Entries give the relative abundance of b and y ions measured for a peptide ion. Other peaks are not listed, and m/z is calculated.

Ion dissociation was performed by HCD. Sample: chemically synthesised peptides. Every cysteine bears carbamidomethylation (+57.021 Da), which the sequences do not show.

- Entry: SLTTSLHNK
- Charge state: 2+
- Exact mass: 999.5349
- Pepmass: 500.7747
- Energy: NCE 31
147.113 (30) [y1] 201.123 (519) [b2]
261.156 (180) [y2] 299.669 (10) [y5++]
302.171 (90) [b3] 350.193 (50) [y6++]
398.215 (260) [y3] 400.717 (250) [y7++]
457.259 (50) [y8++] 511.299 (100) [y4]
598.331 (340) [y5] 699.378 (430) [y6]
740.394 (10) [b7] 800.426 (999) [y7]
END

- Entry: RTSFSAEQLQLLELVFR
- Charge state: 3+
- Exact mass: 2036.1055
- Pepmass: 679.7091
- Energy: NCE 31
175.119 (150) [y1] 258.156 (20) [b2]
322.187 (300) [y2] 325.666 (30) [b6++]
345.188 (20) [b3] 388.737 (20) [y6++]
390.188 (280) [b7++] 421.256 (300) [y3]
454.217 (190) [b8++] 492.257 (120) [b4]
510.759 (270) [b9++] 534.340 (450) [y4]
574.788 (140) [b10++] 579.289 (190) [b5]
631.330 (230) [b11++] 650.326 (569) [b6]
663.382 (819) [y5] 687.872 (30) [b12++]
752.394 (190) [b13++] 776.466 (999) [y6]
779.368 (529) [b7] 889.551 (699) [y7]
907.427 (899) [b8] 1017.609 (470) [y8]
1020.511 (240) [b9] 1130.693 (120) [y9]
1148.569 (240) [b10] 1258.752 (50) [y10]
1261.654 (70) [b11] 1503.780 (20) [b13]
END

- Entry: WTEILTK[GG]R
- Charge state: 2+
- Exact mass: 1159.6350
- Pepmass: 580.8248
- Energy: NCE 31
175.119 (170) [y1] 288.134 (180) [b2]
417.177 (150) [b3] 417.257 (90) [y2]
518.305 (390) [y3] 631.389 (679) [y4]
744.473 (500) [y5] 873.515 (999) [y6]
974.563 (569) [y7]
END

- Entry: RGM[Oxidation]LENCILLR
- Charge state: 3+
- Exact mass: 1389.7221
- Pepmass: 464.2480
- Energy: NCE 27
175.119 (160) [y1] 181.086 (60) [b3++]
201.147 (20) [y3++] 214.130 (20) [b2]
237.628 (10) [b4++] 257.689 (20) [y4++]
288.203 (220) [y2] 302.150 (70) [b5++]
337.705 (40) [y5++] 359.171 (110) [b6++]
361.165 (220) [b3] 394.726 (10) [y6++]
401.287 (999) [y3] 439.186 (180) [b7++]
474.249 (340) [b4] 514.371 (380) [y4]
603.292 (200) [b5] 674.402 (140) [y5]
717.335 (100) [b6] 788.445 (160) [y6]
877.365 (90) [b7] 990.450 (10) [b8]
END

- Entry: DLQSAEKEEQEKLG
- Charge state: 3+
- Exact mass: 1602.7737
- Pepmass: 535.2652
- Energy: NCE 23
189.123 (20) [y2] 229.118 (250) [b2]
317.218 (20) [y3] 357.177 (120) [b3]
444.209 (30) [b4] 446.261 (30) [y4]
451.217 (20) [b8++] 480.753 (40) [y8++]
515.738 (20) [b9++] 545.275 (100) [y9++]
574.320 (30) [y5] 580.793 (180) [y10++]
624.309 (999) [y11++] 644.289 (10) [b6]
688.339 (729) [y12++] 703.362 (20) [y6]
832.405 (10) [y7]
END

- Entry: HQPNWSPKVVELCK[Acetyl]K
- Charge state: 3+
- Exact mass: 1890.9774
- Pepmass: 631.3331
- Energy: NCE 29
147.113 (60) [y1] 266.125 (719) [b2]
317.218 (120) [y2] 477.249 (110) [y3]
523.307 (10) [y8++] 537.778 (90) [b9++]
571.834 (140) [y9++] 590.333 (120) [y4]
615.350 (20) [y10++] 663.300 (70) [b5]
708.389 (60) [y11++] 719.376 (160) [y5]
750.332 (160) [b6] 765.411 (60) [y12++]
813.937 (999) [y13++] 818.444 (240) [y6]
873.443 (30) [b14++] 877.967 (40) [y14++]
917.512 (180) [y7] 975.480 (10) [b8]
1045.607 (30) [y8] 1142.660 (160) [y9]
1229.692 (50) [y10]
END

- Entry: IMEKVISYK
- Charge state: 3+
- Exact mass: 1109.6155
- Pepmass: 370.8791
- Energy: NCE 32
147.113 (719) [y1] 245.132 (50) [b2]
310.176 (500) [y2] 369.231 (100) [y6++]
374.174 (20) [b3] 397.208 (999) [y3]
433.753 (30) [y7++] 499.273 (90) [y8++]
502.269 (30) [b4] 510.292 (609) [y4]
601.338 (70) [b5] 609.361 (500) [y5]
737.456 (320) [y6] 866.498 (170) [y7]
END

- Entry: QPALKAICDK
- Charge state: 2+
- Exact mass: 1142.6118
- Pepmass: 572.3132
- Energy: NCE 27
147.113 (869) [y1] 226.119 (280) [b2]
262.140 (490) [y2] 297.156 (80) [b3]
367.697 (40) [y6++] 422.170 (529) [y3]
424.239 (130) [y7++] 459.758 (430) [y8++]
499.260 (260) [b9++] 508.284 (360) [y9++]
535.254 (300) [y4] 606.292 (999) [y5]
734.387 (629) [y6] 847.471 (190) [y7]
918.508 (529) [y8] 997.514 (160) [b9]
END

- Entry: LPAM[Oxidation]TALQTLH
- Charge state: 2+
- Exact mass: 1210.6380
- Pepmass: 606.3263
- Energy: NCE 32
156.077 (999) [y1] 211.144 (170) [b2]
269.161 (140) [y2] 282.181 (80) [b3]
370.208 (130) [y3] 429.217 (60) [b4]
465.739 (30) [y8++] 498.267 (80) [y4]
501.258 (20) [y9++] 530.264 (20) [b5]
549.784 (799) [y10++] 601.301 (120) [b6]
611.351 (140) [y5] 682.388 (110) [y6]
714.385 (50) [b7] 783.436 (190) [y7]
842.444 (50) [b8] 930.471 (110) [y8]
943.492 (50) [b9] 1001.508 (150) [y9]
1056.576 (20) [b10] 1098.561 (20) [y10]
END